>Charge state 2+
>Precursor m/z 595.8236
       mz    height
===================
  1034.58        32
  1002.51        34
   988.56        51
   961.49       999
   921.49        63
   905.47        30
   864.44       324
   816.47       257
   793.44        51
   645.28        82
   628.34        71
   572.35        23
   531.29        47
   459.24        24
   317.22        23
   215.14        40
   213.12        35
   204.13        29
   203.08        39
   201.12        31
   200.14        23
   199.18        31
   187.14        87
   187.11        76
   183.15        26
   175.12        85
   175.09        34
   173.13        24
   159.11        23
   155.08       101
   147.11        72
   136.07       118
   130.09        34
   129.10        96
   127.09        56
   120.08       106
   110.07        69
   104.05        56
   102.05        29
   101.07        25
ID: MATAPFVQIGR
Confidence in the match: 0.40
Alternatives: nothing close
Fragment ions:
- 175.12: y1
- 572.35: y5
- 816.47: y7
- 988.56: y9
- 203.08: b2
- 175.09: a2
- 101.07: imm(Q)
- 104.05: imm(M)
- 120.08: imm(F)

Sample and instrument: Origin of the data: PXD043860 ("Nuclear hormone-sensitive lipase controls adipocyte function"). Sample species: Homo sapiens. Enzyme: trypsin. Spectrometer: Q Exactive. These are deconvoluted peaks, so an ion of higher charge, the precursor included, can appear at its 1+ m/z.